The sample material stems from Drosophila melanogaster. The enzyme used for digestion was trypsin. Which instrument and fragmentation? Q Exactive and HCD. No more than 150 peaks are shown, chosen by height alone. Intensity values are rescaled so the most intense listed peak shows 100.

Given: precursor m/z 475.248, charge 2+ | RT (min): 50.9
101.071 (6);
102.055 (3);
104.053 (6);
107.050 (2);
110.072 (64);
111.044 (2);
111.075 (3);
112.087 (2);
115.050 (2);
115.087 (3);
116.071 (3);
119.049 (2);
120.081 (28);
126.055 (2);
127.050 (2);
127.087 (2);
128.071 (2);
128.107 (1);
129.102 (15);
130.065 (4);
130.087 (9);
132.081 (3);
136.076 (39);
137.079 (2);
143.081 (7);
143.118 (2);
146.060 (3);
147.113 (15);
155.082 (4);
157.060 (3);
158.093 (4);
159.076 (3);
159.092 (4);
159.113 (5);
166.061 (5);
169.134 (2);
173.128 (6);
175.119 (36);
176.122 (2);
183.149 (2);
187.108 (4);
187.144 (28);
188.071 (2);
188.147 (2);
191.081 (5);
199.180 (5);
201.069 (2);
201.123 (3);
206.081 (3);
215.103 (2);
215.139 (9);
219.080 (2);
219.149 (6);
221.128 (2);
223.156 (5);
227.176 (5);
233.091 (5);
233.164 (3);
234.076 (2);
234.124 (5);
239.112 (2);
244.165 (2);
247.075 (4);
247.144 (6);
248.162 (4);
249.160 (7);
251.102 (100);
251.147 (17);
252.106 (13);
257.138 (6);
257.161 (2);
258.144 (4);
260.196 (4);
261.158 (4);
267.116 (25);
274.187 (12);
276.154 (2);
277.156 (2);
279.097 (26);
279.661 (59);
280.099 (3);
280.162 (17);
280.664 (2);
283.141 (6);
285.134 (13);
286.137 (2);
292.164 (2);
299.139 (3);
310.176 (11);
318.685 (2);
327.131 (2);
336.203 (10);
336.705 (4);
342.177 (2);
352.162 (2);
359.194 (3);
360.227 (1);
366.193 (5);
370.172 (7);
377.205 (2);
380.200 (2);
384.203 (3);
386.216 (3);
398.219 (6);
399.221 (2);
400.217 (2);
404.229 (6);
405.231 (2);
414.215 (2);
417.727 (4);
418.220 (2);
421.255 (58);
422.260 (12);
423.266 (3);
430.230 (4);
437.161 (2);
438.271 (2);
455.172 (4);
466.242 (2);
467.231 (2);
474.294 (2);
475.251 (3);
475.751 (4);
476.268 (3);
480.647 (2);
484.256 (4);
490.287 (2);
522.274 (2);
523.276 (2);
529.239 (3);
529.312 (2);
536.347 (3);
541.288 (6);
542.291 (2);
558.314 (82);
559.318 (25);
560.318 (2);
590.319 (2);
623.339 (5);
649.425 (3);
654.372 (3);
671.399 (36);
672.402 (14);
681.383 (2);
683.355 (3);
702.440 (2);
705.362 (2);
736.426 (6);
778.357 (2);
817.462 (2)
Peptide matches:
1. DYLHFVR - high, 99%
Modifications: none; Formula: C45H64N12O11; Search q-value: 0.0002
Assigned peaks:
  110.072 immonium H
  111.075 immonium H isotope
  112.087 immonium R-NH3
  120.081 immonium F
  136.076 immonium Y
  137.079 immonium Y isotope
  158.093 y1-NH3
  175.119 y1
  176.122 y1 isotope
  219.149 int. FV-CO
  247.144 int. FV
  249.160 int. YL-CO
  251.102 a2
  252.106 a2 isotope
  257.138 int. HF-CO
  257.161 y2-NH3
  274.187 y2
  277.156 int. YL
  279.097 b2
  279.661 y4++
  280.099 b2 isotope
  280.162 y4++ isotope
  280.664 y4++ 2nd isotope
  285.134 int. HF
  286.137 int. HF isotope
  336.203 y5++
  336.705 y5++ isotope
  384.203 int. HFV
  398.219 int. LHF
  399.221 int. LHF isotope
  404.229 y3-NH3
  405.231 y3-NH3 isotope
  414.215 int. YLH
  421.255 y3
  422.260 y3 isotope
  423.266 y3 2nd isotope
  466.242 precursor-H2O++
  475.251 precursor++
  475.751 precursor++ isotope
  529.239 b4
  541.288 y4-NH3
  542.291 y4-NH3 isotope
  558.314 y4
  559.318 y4 isotope
  560.318 y4 2nd isotope
  654.372 y5-NH3
  671.399 y5
  672.402 y5 isotope